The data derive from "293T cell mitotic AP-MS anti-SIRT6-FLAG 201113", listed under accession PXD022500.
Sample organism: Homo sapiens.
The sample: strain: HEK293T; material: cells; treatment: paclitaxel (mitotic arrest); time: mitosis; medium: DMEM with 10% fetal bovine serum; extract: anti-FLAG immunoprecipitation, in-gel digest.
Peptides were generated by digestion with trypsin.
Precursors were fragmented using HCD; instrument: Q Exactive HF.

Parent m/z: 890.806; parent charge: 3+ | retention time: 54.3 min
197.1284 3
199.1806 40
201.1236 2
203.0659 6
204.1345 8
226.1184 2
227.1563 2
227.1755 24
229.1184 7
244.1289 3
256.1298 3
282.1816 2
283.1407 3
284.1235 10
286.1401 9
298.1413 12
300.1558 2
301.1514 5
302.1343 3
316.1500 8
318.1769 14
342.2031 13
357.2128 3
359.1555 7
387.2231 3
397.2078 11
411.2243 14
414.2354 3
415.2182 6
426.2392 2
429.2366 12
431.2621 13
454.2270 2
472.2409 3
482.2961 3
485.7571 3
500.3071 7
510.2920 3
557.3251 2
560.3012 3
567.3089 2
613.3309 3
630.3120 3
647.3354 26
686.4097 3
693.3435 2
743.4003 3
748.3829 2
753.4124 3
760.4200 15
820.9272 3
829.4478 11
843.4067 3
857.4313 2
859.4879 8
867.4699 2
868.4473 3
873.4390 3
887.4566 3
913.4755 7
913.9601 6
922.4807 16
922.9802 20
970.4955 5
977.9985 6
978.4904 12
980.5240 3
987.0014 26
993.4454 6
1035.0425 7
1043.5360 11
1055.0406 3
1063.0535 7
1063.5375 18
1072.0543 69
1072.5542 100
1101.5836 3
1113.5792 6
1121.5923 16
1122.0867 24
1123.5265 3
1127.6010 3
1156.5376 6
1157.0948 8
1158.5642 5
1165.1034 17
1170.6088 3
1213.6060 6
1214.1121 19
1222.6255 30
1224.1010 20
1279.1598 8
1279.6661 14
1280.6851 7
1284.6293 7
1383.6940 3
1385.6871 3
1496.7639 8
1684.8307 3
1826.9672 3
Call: ILDSVGIEADDDRLNK(cam)VISELNGK
How sure: unlikely, 35%
Other possibilities: ILDSVGIEADD(cam)DRLNKVISELNGK, unlikely, 15%; ILDSVGIEADDD(cam)RLNKVISELNGK, unlikely, 15%
The fragments leave the site open.
Observed mass: 2669.396 Da
Peak labels for the first candidate: 199.18 is a_2, 201.12 is int IS, 203.07 is int DS, 204.13 is y_2, 226.12 is int SVG-H2O, 227.18 is b_2, 229.12 is int LD, 244.13 is int SVG, 284.12 is int DSV-H2O, 298.14 is int LDS-H2O, 300.16 is int GIE, 301.15 is y_3-NH3, 302.13 is int DSV, 316.15 is int LDS, 318.18 is y_3, 342.20 is b_3, 357.21 is int SVGI, 359.16 is int DSVG, 411.22 is b_4-H2O, 414.24 is y_4-NH3, 415.22 is int LDSV, 429.24 is b_4, 431.26 is y_4, 510.29 is b_5-H2O, 560.30 is y_5, 567.31 is b_6-H2O, 630.31 is y_6-NH3, 647.34 is y_6, 743.40 is y_7-NH3, 760.42 is y_7, 820.93 is y_14-NH3++, 829.45 is y_14++, 859.49 is y_8, 913.48 is y_16-H2O++, 913.96 is y_16-NH3++, 922.48 is y_16++, 922.98 is y_16++ isotope, 978.00 is y_17-H2O++, 978.49 is y_17-NH3++, 987.00 is y_17++, 1043.54 is y_18++, 1063.05 is y_19-H2O++, 1063.54 is y_19-NH3++, 1072.05 is y_19++, 1072.55 is y_19++ isotope, 1121.59 is y_20++, 1122.09 is y_20++ isotope, 1165.10 is y_21++, 1213.61 is y_22-H2O++, 1214.11 is y_22-NH3++, 1222.63 is y_22++, 1279.16 is y_23++, 1279.67 is y_23++ isotope